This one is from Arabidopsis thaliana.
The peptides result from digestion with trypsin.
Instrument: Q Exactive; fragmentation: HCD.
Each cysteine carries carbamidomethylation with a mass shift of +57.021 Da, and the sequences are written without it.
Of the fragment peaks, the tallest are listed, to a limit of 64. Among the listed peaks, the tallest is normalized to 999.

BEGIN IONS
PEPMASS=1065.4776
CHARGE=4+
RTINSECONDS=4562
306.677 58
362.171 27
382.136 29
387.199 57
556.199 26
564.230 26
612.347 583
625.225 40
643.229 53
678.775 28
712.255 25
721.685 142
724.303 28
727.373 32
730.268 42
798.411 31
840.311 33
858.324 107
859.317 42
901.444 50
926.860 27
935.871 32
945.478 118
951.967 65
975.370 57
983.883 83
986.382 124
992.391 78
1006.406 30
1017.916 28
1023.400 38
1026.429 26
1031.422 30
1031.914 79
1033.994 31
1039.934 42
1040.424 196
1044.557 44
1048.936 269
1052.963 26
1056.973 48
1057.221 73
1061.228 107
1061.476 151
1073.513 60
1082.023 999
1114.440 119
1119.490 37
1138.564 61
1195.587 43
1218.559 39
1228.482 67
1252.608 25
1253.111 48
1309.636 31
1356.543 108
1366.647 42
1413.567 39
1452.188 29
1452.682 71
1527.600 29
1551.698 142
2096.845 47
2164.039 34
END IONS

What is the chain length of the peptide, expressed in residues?
Its length is 38 residues.

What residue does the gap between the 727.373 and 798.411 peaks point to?
Gap of 71.038 observed, consistent with residue mass 71.037 for alanine (A).

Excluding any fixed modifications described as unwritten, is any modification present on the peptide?
Modifications to report: none.

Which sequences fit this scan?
{"HEDSSSSQQQNQGNNNNNIPYTSDAEQNLVFADPKPDR": "99%"}

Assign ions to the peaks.
306.677 -> y5++; 362.171 -> PYT internal; 382.136 -> b3; 387.199 -> y3; 556.199 -> b5; 564.230 -> PYTSD internal; 612.347 -> y5; 625.225 -> b6-H2O; 643.229 -> b6; 678.775 -> b12++; 712.255 -> b7-H2O; 721.685 -> y19+++; 727.373 -> y6; 730.268 -> b7; 798.411 -> y7; 840.311 -> b8-H2O; 858.324 -> b8; 901.444 -> y16++; 926.860 -> b17-NH3++; 945.478 -> y8; 951.967 -> y17++; 983.883 -> b18-NH3++; 986.382 -> b9; 992.391 -> b18++; 1039.934 -> b19-H2O++; 1040.424 -> b19-NH3++; 1044.557 -> y9; 1048.936 -> b19++; 1061.228 -> precursor-NH3++++; 1061.476 -> precursor-NH3++++ isotope; 1073.513 -> y19-NH3++; 1082.023 -> y19++; 1114.440 -> b10; 1138.564 -> y20++; 1195.587 -> y21++; 1228.482 -> b11; 1252.608 -> y22++; 1253.111 -> y22++ isotope; 1309.636 -> y23++; 1356.543 -> b12; 1366.647 -> y24++; 1413.567 -> b13; 1452.188 -> y26++; 1452.682 -> y26++ isotope; 1527.600 -> b14; 2096.845 -> b19

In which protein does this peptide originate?
BEL1-like homeodomain protein 3 (BLH3, Q9FWS9), residues 442 to 479 (not unique: other genes encoding it, 3).

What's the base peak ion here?
The peak at m/z 1082.023 is y19++: the last 19 residues (PYTSDAEQNLVFADPKPDR), charge 2+.

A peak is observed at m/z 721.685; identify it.
The annotation at m/z 721.685 is y19+++, which stands for the last 19 residues (PYTSDAEQNLVFADPKPDR), charge 3+.

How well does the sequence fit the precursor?
The calculated m/z equals 1065.4778; accordingly, the error equals -0.2 ppm.